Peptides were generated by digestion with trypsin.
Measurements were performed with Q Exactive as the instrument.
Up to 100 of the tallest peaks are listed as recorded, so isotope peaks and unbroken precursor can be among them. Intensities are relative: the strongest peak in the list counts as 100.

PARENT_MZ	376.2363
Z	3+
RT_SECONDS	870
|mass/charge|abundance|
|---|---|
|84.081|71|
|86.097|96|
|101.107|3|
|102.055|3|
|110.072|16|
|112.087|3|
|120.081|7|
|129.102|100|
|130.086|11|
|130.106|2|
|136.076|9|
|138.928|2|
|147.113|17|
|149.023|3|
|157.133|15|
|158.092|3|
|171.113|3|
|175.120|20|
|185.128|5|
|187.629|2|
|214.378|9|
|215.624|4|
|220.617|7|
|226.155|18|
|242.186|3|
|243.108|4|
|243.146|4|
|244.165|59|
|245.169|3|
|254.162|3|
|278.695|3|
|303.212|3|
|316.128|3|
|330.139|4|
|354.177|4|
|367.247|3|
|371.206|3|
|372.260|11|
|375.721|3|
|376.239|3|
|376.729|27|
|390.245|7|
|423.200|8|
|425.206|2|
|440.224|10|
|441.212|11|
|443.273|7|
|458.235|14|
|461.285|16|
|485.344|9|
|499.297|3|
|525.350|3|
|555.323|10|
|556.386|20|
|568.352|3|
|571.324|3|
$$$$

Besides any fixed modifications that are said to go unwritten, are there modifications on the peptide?
None to report.

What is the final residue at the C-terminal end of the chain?
K (lysine).

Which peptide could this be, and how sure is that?
KNQSLALKPK [0.99]

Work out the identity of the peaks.
147.113 = y1+, 244.165 = y2+, 372.260 = y3+, 485.344 = y4+, 556.386 = y5+, 278.695 = y5++, 243.146 = b2+, 371.206 = b3+, 458.235 = b4+, 571.324 = b5+, 129.102 = y1-H2O+, 130.086 = y1-NH3+, 226.155 = y2-H2O+, 354.177 = b3-NH3+, 440.224 = b4-H2O+, 441.212 = b4-NH3+, 220.617 = b4-H2O++, 101.107 = a1+, 376.239 = p+++, 157.133 = internal LA-CO, 185.128 = internal LA, 242.186 = internal LK, 243.108 = internal NQ, 330.139 = internal NQS, 84.081 = imm. K-NH3, 86.097 = imm. L/I, 130.106 = y1-H2O+ 13C, 245.169 = y2+ 13C

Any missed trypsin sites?
1 found, after K1.

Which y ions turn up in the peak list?
y1, y2, y3, y4 and y5.